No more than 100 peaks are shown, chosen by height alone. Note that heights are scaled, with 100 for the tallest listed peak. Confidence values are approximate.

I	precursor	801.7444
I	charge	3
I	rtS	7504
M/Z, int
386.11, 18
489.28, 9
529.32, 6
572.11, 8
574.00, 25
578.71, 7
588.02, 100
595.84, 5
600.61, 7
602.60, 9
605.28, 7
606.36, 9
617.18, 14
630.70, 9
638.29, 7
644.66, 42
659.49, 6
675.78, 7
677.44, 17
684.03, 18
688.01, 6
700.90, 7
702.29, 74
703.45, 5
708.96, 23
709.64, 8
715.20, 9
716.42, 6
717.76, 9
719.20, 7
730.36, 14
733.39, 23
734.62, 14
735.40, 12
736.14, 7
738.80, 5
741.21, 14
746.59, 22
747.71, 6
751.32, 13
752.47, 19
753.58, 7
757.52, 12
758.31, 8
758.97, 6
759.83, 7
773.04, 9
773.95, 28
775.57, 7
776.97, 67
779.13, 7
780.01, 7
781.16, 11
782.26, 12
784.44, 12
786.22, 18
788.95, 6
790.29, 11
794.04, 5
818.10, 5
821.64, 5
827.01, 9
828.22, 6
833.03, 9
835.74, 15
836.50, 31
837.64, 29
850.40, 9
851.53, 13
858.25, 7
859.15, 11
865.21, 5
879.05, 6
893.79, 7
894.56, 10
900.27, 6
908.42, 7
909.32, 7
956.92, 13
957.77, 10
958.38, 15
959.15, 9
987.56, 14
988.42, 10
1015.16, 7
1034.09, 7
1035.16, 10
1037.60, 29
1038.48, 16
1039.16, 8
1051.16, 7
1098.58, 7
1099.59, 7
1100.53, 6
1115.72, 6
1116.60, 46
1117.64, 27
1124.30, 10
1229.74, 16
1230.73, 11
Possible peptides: {"(tmt)-EFVFVGEHIEEQIQNAER": "99%"}
Formula: C104[13C]4H164N27[15N]O34 | Theoretical neutral mass: 2402.2069 Da | Matched intensity: 38% | Cleavages seen: 9 of 17 | Species: Paratrimastix pyriformis | Precursor neutral mass: 2402.211 Da | Stretches of unproven order: E1-F4, G6-E7, E11-Q12, I13-Q14, A16-R18
What each peak is: 489.28 [y4]; 588.02 [b8 2+]; 644.66 [b9 2+]; 684.03 [y11 2+]; 708.96 [b10 2+]; 730.36 [y6]; 752.47 [b4]; 753.58 [b4 M+1]; 776.97 [y13 2+]; 851.53 [b5]; 958.38 [b14 2+]; 987.56 [y8]; 988.42 [y8 M+1]; 1015.16 [b15 2+]; 1037.60 [b7]; 1038.48 [b7 M+1]; 1098.58 [y9-H2O]; 1099.59 [y9-NH3]; 1100.53 [y9-NH3 M+1]; 1116.60 [y9]; 1117.64 [y9 M+1]; 1229.74 [y10]; 1230.73 [y10 M+1]

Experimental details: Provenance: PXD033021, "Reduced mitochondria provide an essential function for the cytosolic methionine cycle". The material is from Paratrimastix pyriformis. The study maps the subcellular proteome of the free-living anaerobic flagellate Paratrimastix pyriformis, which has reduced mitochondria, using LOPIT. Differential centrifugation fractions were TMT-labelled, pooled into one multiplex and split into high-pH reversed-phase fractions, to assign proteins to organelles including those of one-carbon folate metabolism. Sample details: material: cells; tmt channels: differential centrifugation subcellular fractions (LOPIT). Digested with trypsin. Spectra from Orbitrap Fusion, fragmentation method CID. Fragment tolerance: 0.5 m/z.